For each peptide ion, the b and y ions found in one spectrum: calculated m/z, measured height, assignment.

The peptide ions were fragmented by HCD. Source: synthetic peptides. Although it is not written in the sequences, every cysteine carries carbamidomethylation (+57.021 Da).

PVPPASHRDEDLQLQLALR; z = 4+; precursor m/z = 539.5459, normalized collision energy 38
175.1190[47] = y_1+
197.1284[52] = b_2+
236.6657[1] = y_4++
288.2030[14] = y_2+
294.1812[1] = b_3+
359.2401[54] = y_3+
401.1914[10] = b_11+++
472.3242[100] = y_4+
481.5723[1] = b_13+++
600.3828[83] = y_5+
601.2834[7] = b_11++
621.3342[2] = y_16+++
653.6851[3] = y_17+++
657.8255[13] = b_12++
713.4669[56] = y_6+
721.8548[5] = b_13++
803.9366[1] = y_13++
841.5254[6] = y_7+
847.4526[3] = y_14++
882.9712[5] = y_15++
931.4976[17] = y_16++
954.6095[4] = y_8+
1314.6437[1] = b_12+

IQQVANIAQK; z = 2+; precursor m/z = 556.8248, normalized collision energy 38
147.1128[41] = y_1+
242.1499[100] = b_2+
275.1714[36] = y_2+
346.2085[84] = y_3+
370.2085[48] = b_3+
459.2926[34] = y_4+
469.2769[13] = b_4+
540.3140[1] = b_5+
573.3355[39] = y_5+
644.3726[84] = y_6+
654.3569[4] = b_6+
743.4410[45] = y_7+
871.4996[30] = y_8+
999.5582[2] = y_9+

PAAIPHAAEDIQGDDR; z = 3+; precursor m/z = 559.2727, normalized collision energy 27
169.0972[31] = b_2+
175.1190[13] = y_1+
240.1343[19] = b_3+
290.1459[33] = y_2+
294.1686[51] = b_6++
295.6301[3] = y_5++
329.6872[39] = b_7++
353.2183[13] = b_4+
365.2057[22] = b_8++
405.1729[3] = y_3+
429.7271[17] = b_9++
450.2711[10] = b_5+
462.1943[32] = y_4+
474.2069[7] = y_8++
487.2405[51] = b_10++
543.7825[7] = b_11++
545.2440[5] = y_10++
587.3300[7] = b_6+
590.2529[35] = y_5+
607.8118[10] = b_12++
613.7734[11] = y_11++
658.3671[3] = b_7+
662.2998[100] = y_12++
693.8361[10] = b_14++
703.3369[18] = y_6+
718.8419[10] = y_13++
754.3604[45] = y_14++
789.8790[55] = y_15++
818.3639[19] = y_7+
947.4065[21] = y_8+
973.4738[11] = b_10+
1018.4436[26] = y_9+
1086.5579[5] = b_11+
1089.4807[19] = y_10+
1323.5924[3] = y_12+

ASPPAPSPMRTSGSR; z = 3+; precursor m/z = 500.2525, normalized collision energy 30
159.0764[3] = b_2+
175.1190[1] = y_1+
353.1819[1] = b_4+
406.2045[1] = y_4+
446.2269[2] = y_8++
489.7429[1] = y_9++
507.2521[1] = y_5+
538.2693[34] = y_10++
573.7878[16] = y_11++
622.3142[100] = y_12++
662.8193[1] = b_14++
670.8406[21] = y_13++

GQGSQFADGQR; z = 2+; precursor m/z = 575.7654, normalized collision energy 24
175.1190[8] = y_1+
186.0873[61] = b_2+
243.1088[15] = b_3+
303.1775[3] = y_2+
330.1408[12] = b_4+
347.1694[3] = y_6++
360.1990[29] = y_3+
411.1987[4] = y_7++
454.7147[3] = y_8++
458.1994[9] = b_5+
475.2259[33] = y_4+
483.2254[11] = y_9++
546.2631[62] = y_5+
547.2547[18] = y_10++
605.2678[7] = b_6+
676.3049[5] = b_7+
693.3315[70] = y_6+
791.3318[5] = b_8+
821.3900[28] = y_7+
848.3533[1] = b_9+
908.4221[18] = y_8+
965.4435[100] = y_9+
976.4119[2] = b_10+